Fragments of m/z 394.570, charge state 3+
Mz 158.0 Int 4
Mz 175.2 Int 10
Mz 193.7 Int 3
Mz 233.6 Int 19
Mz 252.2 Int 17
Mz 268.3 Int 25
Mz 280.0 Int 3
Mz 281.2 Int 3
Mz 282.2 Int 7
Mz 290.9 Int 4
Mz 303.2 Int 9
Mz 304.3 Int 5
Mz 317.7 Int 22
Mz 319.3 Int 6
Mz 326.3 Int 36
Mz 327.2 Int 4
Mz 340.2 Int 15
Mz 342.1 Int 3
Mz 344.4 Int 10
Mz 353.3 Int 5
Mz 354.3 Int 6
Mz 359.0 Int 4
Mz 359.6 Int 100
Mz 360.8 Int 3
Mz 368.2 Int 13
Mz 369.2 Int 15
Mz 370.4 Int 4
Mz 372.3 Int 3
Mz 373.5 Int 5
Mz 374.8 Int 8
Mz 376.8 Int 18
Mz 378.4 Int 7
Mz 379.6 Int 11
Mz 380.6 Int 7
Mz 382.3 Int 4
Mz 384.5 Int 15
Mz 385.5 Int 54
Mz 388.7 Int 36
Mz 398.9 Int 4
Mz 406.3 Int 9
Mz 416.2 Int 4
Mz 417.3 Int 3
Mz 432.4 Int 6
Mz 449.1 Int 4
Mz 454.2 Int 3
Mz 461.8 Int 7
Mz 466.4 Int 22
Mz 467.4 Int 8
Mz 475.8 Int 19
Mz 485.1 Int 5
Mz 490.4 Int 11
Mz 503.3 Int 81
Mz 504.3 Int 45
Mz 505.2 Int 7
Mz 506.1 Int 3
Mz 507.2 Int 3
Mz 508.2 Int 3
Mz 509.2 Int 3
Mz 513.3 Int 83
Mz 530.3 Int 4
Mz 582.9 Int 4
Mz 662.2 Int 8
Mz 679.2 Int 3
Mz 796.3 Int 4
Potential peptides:
#1 [+229.1629]-RPPVPSSGR (high)
PTMs: a TMT 6/10/11-plex tag on the N-terminus
Chemical formula: C48[13C]4H89N16[15N]O14
Calculated mass: 1180.6879 Da
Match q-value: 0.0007
Protein match: Ankyrin-2 (Ank2, Q8C8R3)
Organism: Mus musculus
Matched peaks:
175.2 y1
252.2 y5++
319.3 y3
340.2 b4++
398.9 y8++
406.3 y4
432.4 b6++
466.4 b2-NH3
467.4 b2-NH3 13C
475.8 b7++
503.3 y5

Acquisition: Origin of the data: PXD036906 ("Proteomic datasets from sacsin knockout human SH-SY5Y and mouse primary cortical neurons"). Species: Mus musculus. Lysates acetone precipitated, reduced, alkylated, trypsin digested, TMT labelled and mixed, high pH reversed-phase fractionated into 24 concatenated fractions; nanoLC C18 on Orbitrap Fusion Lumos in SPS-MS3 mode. Peptides were generated by digestion with trypsin. The spectra were recorded with CID fragmentation. The fragment scans are low resolution (about ±0.5 m/z).